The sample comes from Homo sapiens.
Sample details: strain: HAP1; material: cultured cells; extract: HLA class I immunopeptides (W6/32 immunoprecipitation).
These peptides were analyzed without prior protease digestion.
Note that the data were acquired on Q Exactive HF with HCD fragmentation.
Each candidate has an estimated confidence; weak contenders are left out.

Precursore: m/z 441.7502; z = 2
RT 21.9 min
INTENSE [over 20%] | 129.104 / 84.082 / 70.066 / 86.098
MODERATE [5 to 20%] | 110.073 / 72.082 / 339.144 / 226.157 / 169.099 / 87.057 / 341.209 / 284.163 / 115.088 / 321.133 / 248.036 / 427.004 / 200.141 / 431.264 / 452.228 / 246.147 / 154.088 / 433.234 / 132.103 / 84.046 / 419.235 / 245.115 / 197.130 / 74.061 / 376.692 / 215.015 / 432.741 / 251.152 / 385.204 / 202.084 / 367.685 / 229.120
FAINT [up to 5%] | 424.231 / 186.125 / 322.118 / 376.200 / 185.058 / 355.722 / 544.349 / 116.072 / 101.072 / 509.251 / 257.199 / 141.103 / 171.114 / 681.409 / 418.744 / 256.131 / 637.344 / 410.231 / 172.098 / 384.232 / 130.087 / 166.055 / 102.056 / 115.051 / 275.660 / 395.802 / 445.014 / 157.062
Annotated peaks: 84.082 [immonium K-NH3], 86.098 [immonium L/I], 87.057 [immonium N], 110.073 [immonium H], 132.103 [y1], 185.058 [b2-NH3], 202.084 [b2], 229.120 [y2-NH3], 246.147 [y2], 321.133 [b3-H2O], 322.118 [b3-NH3], 339.144 [b3], 341.209 [y6++], 367.685 [b7-NH3++], 376.200 [b7++], 424.231 [a4], 431.264 [y4], 432.741 [precursor-H2O++], 433.234 [precursor-NH3++], 452.228 [b4], 509.251 [b5], 544.349 [y5], 637.344 [b6], 681.409 [y6]
Candidates, best first: {"SNHLGKNL": 0.99}
Modifications: none
Molecular formula: C37H63N13O12
Calculated monoisotopic mass: 881.4719 Da
Precursor mass error: +15.8 ppm
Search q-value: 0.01
Neutral mass: 881.486 Da
Order not shown by the fragments: S1-N2